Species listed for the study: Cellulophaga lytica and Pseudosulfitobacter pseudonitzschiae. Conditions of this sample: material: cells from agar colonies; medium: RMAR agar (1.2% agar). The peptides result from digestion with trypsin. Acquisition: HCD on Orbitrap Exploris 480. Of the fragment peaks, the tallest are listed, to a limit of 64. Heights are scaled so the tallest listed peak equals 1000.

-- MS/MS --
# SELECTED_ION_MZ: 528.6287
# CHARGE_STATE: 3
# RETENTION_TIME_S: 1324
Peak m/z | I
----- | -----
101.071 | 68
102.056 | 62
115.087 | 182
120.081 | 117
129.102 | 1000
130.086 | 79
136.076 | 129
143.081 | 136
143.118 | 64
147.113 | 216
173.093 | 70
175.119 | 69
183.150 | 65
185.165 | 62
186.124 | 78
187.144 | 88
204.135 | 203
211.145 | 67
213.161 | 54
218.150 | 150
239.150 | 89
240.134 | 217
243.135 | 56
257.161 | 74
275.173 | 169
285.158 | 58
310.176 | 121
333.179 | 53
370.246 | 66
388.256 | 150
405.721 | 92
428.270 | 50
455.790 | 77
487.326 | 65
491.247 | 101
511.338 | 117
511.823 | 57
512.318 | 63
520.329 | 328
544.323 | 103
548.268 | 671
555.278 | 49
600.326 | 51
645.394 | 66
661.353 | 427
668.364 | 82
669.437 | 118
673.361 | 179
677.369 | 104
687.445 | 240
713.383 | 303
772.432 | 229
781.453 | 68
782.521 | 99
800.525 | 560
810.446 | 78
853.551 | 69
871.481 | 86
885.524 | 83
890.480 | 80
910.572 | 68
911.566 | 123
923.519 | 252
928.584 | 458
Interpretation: AALEKAEPLLGSADAK
How sure: confident, 99%
Mods: none
Theoretical neutral mass: 1582.8566 Da
Precursor error: +4.8 ppm
Intensity explained: 40%
Bonds covered: 9 of 15
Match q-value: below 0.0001
Species: Cellulophaga lytica
Order not shown by the fragments: L3-E7, S12-A13
Fragment ions:
m/z 147.113: y1
m/z 218.150: y2
m/z 333.179: y3
m/z 491.247: y5
m/z 548.268: y6
m/z 661.353: y7
m/z 871.481: y9
m/z 143.081: b2
m/z 713.383: b7
m/z 810.446: b8
m/z 405.721: b8(2+)
m/z 923.519: b9
m/z 129.102: y1-H2O
m/z 130.086: y1-NH3
m/z 115.087: a2
m/z 102.056: imm. E
Probably mixed in: KQLSLVLAGK (2+, m/z 528.84): y2 204.135, b2 257.161, y3 275.173, b3 370.246, y4 388.256, y5 487.326, y7 687.445, y8 800.525, b8 853.551, b9 910.572, y9 928.584